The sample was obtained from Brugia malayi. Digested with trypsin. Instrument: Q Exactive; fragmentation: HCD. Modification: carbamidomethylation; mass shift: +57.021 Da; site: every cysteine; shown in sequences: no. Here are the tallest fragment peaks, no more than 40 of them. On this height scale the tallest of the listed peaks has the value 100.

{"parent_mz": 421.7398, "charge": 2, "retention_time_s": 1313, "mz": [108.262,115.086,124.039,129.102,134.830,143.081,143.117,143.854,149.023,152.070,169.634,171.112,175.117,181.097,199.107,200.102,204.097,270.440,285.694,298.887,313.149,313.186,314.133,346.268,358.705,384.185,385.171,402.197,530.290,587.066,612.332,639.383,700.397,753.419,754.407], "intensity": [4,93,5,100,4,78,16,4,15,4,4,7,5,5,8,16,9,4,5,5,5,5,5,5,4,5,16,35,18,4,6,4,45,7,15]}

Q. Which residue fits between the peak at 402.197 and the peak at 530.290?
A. The distance between the peaks is 128.093, which fits the residue mass of lysine (K), 128.095.

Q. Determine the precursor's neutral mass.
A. Taking the proton mass 1.00728 off the m/z and then multiplying by 2 gives 841.465 Da.

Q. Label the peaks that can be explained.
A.
115.086  a2
143.081  b2
143.117  internal-GL-CO
171.112  internal-GL
181.097  internal-PT-H2O
199.107  internal-PT
200.102  b3
204.097  y2
313.149  internal-PTN
313.186  b4
384.185  y4-H2O
385.171  y4-NH3
402.197  y4
530.290  y5
639.383  b7
700.397  y7
753.419  b8
754.407  y8-NH3

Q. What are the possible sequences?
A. AAGLKPTNA (confidence 99%)

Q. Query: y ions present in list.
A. y2, y4, y5 and y7.

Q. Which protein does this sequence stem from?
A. BMA-MLC-3 (bma-mlc-3, A0A0I9N6H9), residues 33 to 41.

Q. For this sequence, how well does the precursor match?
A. The m/z should be 421.7402 in theory, so the error is -0.9 ppm.